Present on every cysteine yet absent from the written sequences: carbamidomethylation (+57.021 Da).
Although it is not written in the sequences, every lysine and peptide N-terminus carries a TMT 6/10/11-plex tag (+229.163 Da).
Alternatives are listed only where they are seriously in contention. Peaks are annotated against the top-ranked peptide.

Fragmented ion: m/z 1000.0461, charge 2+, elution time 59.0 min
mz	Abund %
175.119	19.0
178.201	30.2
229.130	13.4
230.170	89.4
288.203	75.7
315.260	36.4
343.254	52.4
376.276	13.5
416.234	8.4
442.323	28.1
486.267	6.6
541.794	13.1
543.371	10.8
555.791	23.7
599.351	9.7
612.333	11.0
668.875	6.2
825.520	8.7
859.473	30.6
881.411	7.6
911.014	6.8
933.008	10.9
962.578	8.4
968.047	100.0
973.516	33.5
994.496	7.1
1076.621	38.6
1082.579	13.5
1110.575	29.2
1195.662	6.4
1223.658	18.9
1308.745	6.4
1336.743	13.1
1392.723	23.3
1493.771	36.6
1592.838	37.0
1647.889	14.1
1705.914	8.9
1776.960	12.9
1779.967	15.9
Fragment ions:
175.12,y_1
230.17,whole tag
288.20,y_2
315.26,a_1
343.25,b_1
442.32,b_2
486.27,y_4-CH4SO
543.37,b_3
555.79,b_9 2+
599.35,y_5-CH4SO
612.33,b_10 2+
668.88,b_11 2+
825.52,y_7-CH4SO
859.47,b_7
962.58,y_8-CH4SO
968.05,precursor-CH4SO 2+
973.52,b_8
1076.62,y_9-CH4SO
1082.58,a_9
1110.58,b_9
1195.66,a_10
1223.66,b_10
1308.75,a_11
1336.74,b_11
1392.72,y_13-CH4SO
1493.77,y_14-CH4SO
1592.84,y_15-CH4SO
1647.89,b_14-CH4SO
Rank 1: IVTGGSDNHLILM[+15.9949]DLR - 0.99
PTMs: oxidation on M13; Elemental formula: C83[13C]4H148N23[15N]O27S; Intensity explained: 84%; Bond coverage: 10 of 15; Protein: Serine hydroxymethyltransferase, cytosolic (Shmt1, P50431); Location: 343-358; Species: Mus musculus

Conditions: The sample was sourced from Mus musculus. Experimental condition: run type: fraction series; material: liver; genotype: Hlcs floxed; time: 24 h fasted; tmt mix: eGFP-injected control and iCre-injected Hlcs liver knockout; fraction: 3. Proteins were subjected to digestion with trypsin. Setup: Orbitrap Fusion Lumos, HCD.